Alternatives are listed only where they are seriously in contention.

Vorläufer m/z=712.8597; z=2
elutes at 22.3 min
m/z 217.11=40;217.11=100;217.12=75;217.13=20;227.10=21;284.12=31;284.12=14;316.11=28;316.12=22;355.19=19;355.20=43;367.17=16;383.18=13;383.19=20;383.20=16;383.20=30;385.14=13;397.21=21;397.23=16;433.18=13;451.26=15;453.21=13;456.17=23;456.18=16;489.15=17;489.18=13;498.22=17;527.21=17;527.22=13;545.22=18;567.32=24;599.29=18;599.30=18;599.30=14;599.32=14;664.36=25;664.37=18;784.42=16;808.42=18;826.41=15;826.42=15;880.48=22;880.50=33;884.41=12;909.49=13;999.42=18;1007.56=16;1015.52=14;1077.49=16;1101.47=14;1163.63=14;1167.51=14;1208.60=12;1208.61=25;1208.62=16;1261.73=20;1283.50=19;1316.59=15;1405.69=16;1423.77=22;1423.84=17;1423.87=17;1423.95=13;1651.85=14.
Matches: {"DEAASAPAIPEGVPT": "90%"}
Theoretical neutral mass: 1423.6831 Da
Mass error: +15.3 ppm
Backbone bonds with an ion: 4 of 14
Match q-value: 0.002
Protein match: Charged multivesicular body protein 5 (CHMP5, Q9NZZ3)
Taxon: Homo sapiens
Order not fixed by the main ion series: D1-A3, A4-A6, P7-I9, P10-V13, P14-T15
Assignments:
m/z 217.11=40 (?);217.11=100 (?);217.12=75 (y2);217.13=20 (?);227.10=21 (?);284.12=31 (?);284.12=14 (internal PEG);316.11=28 (b3);316.12=22 (?);355.19=19 (?);355.20=43 (y4-18);367.17=16 (?);383.18=13 (?);383.19=20 (?);383.20=16 (internal PEGV);383.20=30 (?);385.14=13 (?);397.21=21 (internal IPEG);397.23=16 (?);433.18=13 (?);451.26=15 (?);453.21=13 (?);456.17=23 (b5-18);456.18=16 (?);489.15=17 (?);489.18=13 (?);498.22=17 (?);527.21=17 (b6-18);527.22=13 (?);545.22=18 (b6);567.32=24 (?);599.29=18 (?);599.30=18 (?);599.30=14 (y6);599.32=14 (?);664.36=25 (?);664.37=18 (?);784.42=16 (?);808.42=18 (?);826.41=15 (b9);826.42=15 (?);880.48=22 (y9);880.50=33 (?);884.41=12 (?);909.49=13 (?);999.42=18 (?);1007.56=16 (?);1015.52=14 (?);1077.49=16 (?);1101.47=14 (?);1163.63=14 (?);1167.51=14 (?);1208.60=12 (b13);1208.61=25 (?);1208.62=16 (?);1261.73=20 (?);1283.50=19 (?);1316.59=15 (?);1405.69=16 (?);1423.77=22 (?);1423.84=17 (?);1423.87=17 (?);1423.95=13 (?);1651.85=14 (?).

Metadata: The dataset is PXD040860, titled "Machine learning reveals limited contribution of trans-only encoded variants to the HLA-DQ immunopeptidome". The specimen is from Homo sapiens. Experimental condition: run type: fraction series; strain: IHW09075; material: HLA-homozygous B lymphoblastoid cells; medium: RPMI with 15% fetal bovine serum and sodium pyruvate; extract: HLA-DQ-bound peptides (SPVL3 antibody affinity eluate); fraction: RP-HPLC fraction 20. Take into account that no protease digestion was applied to these peptides. Spectra were acquired on TripleTOF 5600.